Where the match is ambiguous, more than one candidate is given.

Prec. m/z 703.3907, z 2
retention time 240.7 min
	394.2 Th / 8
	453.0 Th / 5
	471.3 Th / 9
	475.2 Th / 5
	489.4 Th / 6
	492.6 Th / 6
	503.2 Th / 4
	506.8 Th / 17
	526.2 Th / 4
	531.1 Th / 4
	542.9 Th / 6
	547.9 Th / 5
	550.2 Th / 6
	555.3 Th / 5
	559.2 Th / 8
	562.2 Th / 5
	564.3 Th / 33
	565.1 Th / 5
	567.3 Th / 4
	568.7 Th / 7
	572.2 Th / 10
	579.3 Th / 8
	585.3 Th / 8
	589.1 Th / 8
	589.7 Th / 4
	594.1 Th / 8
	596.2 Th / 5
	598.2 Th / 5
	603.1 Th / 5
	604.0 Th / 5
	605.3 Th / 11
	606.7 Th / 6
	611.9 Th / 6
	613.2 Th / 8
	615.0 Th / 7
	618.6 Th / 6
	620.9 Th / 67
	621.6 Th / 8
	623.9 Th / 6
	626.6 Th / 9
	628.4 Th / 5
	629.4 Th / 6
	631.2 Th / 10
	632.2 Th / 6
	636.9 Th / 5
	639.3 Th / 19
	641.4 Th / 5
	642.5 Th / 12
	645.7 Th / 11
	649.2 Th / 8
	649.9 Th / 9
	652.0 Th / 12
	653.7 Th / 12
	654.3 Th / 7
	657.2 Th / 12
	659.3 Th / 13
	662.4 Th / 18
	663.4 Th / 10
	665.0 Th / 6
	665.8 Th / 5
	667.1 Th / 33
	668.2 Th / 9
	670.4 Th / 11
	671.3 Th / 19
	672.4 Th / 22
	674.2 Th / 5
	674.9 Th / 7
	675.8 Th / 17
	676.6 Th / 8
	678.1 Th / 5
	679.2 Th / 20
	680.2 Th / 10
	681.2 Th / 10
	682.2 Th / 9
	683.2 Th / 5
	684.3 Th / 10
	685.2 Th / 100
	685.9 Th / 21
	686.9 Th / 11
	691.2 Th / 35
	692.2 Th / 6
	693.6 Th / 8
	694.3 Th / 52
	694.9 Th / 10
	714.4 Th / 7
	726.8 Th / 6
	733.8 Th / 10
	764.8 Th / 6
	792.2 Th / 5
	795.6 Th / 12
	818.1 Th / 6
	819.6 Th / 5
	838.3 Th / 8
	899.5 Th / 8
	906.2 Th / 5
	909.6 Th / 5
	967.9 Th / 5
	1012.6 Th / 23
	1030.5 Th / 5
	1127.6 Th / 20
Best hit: [+229.1629]-EIIEQGIDLF
Confidence in the match: 0.70
Other candidates: none close
Measured neutral mass: 1404.767 Da
Ion assignments: 394.2 y3+, 564.3 y5+, 565.1 y5+ isotope, 567.3 b3-H2O+, 585.3 b3+, 694.3 precursor-H2O++, 714.4 b4+, 899.5 b6+, 1012.6 b7+, 1030.5 y9-NH3+, 1127.6 b8+

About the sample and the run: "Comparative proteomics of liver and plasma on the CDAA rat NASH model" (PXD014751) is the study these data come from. The sample comes from Rattus norvegicus. Recorded for this sample: strain: Han Wistar (RjHan:WI); time: 12 weeks on diet; diet: CDAA and CSAA animals mixed in one TMT plex. The proteins underwent trypsin digestion. How were the spectra acquired? On Orbitrap Fusion Lumos, using CID. Fragment masses are of low resolution, good to about 0.5 m/z.